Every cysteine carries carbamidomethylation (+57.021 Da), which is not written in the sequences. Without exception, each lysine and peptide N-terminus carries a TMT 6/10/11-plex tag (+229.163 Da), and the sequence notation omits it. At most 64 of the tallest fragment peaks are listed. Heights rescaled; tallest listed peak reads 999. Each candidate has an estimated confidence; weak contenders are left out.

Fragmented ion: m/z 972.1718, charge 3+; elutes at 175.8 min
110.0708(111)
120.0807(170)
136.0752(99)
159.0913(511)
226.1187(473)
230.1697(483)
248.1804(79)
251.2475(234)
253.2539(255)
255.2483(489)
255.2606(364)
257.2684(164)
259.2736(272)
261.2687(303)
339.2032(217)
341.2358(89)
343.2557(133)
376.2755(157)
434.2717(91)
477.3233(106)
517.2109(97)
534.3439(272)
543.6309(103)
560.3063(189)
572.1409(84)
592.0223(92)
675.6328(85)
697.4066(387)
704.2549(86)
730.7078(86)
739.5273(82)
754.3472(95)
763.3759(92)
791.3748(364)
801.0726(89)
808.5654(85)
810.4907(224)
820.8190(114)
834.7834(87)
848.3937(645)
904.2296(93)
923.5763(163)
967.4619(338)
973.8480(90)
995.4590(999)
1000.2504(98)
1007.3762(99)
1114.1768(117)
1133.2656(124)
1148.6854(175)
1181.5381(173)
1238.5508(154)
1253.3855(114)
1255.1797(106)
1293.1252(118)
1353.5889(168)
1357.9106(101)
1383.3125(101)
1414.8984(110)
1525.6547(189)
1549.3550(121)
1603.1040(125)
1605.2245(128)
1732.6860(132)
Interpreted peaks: 376.2755 y1 +K; 477.3233 y2 +T; 534.3439 y3 +G; 697.4066 y4 +Y; 810.4907 y5 +I; 923.5763 y6 +L; 1148.6854 y8 +PQ; 343.2557 b1 +I; 560.3063 b3 +GC; 791.3748 b5 +AC; 848.3937 b6 +G; 995.4590 b7 +F; 1181.5381 b8 +W; 1238.5508 b9 +G; 1353.5889 b10 +D; 763.3759 a5; 967.4619 a7; 226.1187 int. PQ; 339.2032 int. PQL; 120.0807 immonium F; 136.0752 immonium Y; 159.0913 immonium W; 230.1697 cleaved tag
First choice: IGCACGFWGDTAVAAPQLIYGTK
Conf.: confident
Mods: only the fixed ones | Elemental formula: C126[13C]8H206N30[15N]2O36S2 | Calculated monoisotopic mass: 2913.4923 Da | Precursor error: +0.4 ppm | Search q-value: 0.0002 | Protein match: Acyclic terpene utilisation N-terminal domain-containing protein (MGAL_10B047402, A0A8B6HD83) | Location: 42-64 | Organism: Mytilus galloprovincialis

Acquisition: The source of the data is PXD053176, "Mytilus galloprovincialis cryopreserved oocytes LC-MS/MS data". Sample origin: Mytilus galloprovincialis. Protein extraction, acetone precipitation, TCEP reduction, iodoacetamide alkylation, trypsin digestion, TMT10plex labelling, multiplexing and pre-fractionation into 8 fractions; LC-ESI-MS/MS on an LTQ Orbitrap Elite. Sample details: material: oocytes; multiplexed conditions: seawater control, DMSO 1.5 M, ethylene glycol 1.5 M, each cryoprotectant with flash freezing or monitored slow freezing; fraction: 7. enzyme=trypsin. Instrument: LTQ Orbitrap Elite.